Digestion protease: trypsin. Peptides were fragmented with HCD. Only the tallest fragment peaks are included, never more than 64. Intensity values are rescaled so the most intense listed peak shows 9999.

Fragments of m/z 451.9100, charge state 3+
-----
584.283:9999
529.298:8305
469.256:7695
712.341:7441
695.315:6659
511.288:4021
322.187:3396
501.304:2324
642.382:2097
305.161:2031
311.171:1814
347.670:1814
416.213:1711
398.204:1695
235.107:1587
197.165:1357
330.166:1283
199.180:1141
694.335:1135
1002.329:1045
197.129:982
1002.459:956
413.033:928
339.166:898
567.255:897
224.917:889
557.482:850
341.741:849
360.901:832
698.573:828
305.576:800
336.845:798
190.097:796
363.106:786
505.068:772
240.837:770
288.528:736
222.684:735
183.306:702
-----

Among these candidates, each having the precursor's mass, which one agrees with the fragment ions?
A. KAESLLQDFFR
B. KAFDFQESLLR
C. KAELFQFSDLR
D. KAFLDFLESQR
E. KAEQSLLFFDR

The answer is A. b and y ion matches: 7 for A, 1 for B, 0 for C, 0 for D and 1 for E.

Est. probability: 99%
Peak annotations: 305.16 [y(2)-17], 311.17 [b(3)-18], 322.19 [y(2)], 330.17 [int. ESL], 347.67 [y(5)-18^2+], 398.20 [b(4)-18], 416.21 [b(4)], 469.26 [y(3)], 501.30 [a(5)], 511.29 [b(5)-18], 529.30 [b(5)], 567.26 [y(4)-17], 584.28 [y(4)], 642.38 [b(6)], 694.34 [y(5)-18], 695.32 [y(5)-17], 712.34 [y(5)]